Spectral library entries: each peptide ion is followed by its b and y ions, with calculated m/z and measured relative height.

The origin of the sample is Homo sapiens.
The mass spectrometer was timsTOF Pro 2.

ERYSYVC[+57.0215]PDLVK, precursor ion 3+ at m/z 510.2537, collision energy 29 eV
286.151; 56 b2+
359.265; 100 y3+
366.191; 47 y6++
449.214; 23 b3+
474.292; 41 y4+
497.257; 41 y8++
536.246; 57 b4+
571.345; 56 y5+
699.310; 44 b5+
731.376; 19 y6+
798.378; 25 b6+
830.444; 10 y7+
958.409; 33 b7+

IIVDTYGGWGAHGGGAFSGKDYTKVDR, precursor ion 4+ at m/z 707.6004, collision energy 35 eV
227.175; 85 b2+
290.146; 20 y2+
326.244; 63 b3+
389.214; 11 y3+
441.271; 74 b4+
448.727; 56 y7++
512.775; 40 y8++
517.309; 50 y4+
541.285; 100 y9++
542.318; 9 b5+
584.801; 20 y10++
618.357; 60 y5+
664.325; 32 b13++
721.347; 27 b15++
779.386; 44 y15++
781.420; 76 y6+
847.916; 44 y16++
883.434; 59 y17++
896.447; 23 y7+
911.945; 46 y18++
1004.985; 44 y19++
1005.504; 9 b9+
1024.542; 9 y8+
1033.496; 9 y20++
1062.006; 66 y21++
1062.526; 41 b10+
1081.564; 34 y9+
1143.538; 21 y22++
1168.596; 10 y10+
1194.062; 19 y23++
1251.575; 38 y24++
1384.664; 61 b14+
1500.744; 8 y14+
1557.766; 8 y15+

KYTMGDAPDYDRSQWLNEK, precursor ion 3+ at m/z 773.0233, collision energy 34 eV
530.780; 96 y8++
811.384; 48 y13++
897.408; 94 y15++
904.452; 19 y7+
962.928; 100 y16++
979.419; 73 b9+
1013.452; 40 y17++
1060.553; 38 y8+

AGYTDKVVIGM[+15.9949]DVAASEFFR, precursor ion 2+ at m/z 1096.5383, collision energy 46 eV
292.129; 100 b3+
393.177; 85 b4+
508.204; 15 b5+
636.299; 63 b6+
685.330; 37 y5+
735.367; 62 b7+
834.436; 56 b8+
926.473; 14 y8+
947.520; 27 b9+
1245.557; 14 y11+
1358.641; 12 y12+
1365.672; 26 b13+
1556.778; 16 y14+

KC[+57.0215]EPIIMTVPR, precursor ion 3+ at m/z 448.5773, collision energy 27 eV
272.172; 28 y2+
289.133; 20 b2+
371.240; 24 y3+
418.175; 76 b3+
472.288; 81 y4+
487.246; 9 b8++
515.228; 21 b4+
585.307; 65 b10++
603.328; 99 y5+
628.312; 100 b5+
716.412; 50 y6+
741.396; 11 b6+
872.437; 11 b7+